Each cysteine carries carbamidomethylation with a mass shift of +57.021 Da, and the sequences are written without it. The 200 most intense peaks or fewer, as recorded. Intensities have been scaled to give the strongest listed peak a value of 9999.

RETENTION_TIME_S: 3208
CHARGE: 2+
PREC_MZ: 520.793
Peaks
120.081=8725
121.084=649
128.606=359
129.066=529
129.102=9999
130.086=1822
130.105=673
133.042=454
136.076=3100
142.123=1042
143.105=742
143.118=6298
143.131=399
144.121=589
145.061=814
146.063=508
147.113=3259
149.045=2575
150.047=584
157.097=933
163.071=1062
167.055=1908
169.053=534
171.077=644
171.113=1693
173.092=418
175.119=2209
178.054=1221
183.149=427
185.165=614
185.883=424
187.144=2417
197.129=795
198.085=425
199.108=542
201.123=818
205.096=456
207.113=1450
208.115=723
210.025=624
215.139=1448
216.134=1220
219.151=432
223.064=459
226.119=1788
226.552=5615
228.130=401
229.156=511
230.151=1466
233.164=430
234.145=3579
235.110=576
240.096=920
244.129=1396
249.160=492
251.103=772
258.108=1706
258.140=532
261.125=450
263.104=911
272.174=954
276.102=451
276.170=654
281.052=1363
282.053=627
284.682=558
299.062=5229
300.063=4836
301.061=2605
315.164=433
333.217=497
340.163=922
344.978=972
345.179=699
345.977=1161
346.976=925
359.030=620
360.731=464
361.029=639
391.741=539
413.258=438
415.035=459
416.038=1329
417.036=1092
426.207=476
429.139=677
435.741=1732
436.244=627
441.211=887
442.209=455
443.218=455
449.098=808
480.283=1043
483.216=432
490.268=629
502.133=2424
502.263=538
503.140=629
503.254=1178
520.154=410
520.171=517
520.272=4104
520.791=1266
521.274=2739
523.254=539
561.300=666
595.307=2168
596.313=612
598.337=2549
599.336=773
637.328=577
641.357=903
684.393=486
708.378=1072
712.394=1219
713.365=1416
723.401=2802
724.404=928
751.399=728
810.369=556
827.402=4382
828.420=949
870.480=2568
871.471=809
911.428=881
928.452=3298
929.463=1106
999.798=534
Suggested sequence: GLFKDFVSK - 0.99
Formula: C50H77N11O13 | Bonds covered: 7 of 8 | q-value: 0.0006 | Source protein: Amidohydrolase (CBS1_01165, A0ABX5QUK1) | Protein positions: 286-294 | Protein's organism: Fervidobacterium changbaicum | Measured neutral mass: 1039.571 Da | Specificity: one end was not made by the enzyme | Order taken from the database: G1-L2
Peak identities:
- Imm-F, 120.081
- Imm-F iso1, 121.084
- y1-H2O, 129.102
- y1-NH3, 130.086
- y1-H2O iso1, 130.105
- a2, 143.118
- a2 iso1, 144.121
- y1, 147.113
- b2, 171.113
- y2-H2O, 216.134
- y2, 234.145
- y3, 333.217
- y7++, 435.741
- y7++ iso1, 436.244
- y4, 480.283
- internal-KDFV, 490.268
- p++, 520.791
- b5, 561.300
- y5, 595.307
- y5 iso1, 596.313
- b6, 708.378
- y6, 723.401
- y6 iso1, 724.404
- y7, 870.480

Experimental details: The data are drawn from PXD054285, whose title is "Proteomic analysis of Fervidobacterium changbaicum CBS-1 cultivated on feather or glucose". The sample comes from Fervidobacterium changbaicum. Experimental condition: strain: CBS-1; genome: CP026721. Cleaved with trypsin. The instrument used was Orbitrap Exploris 480.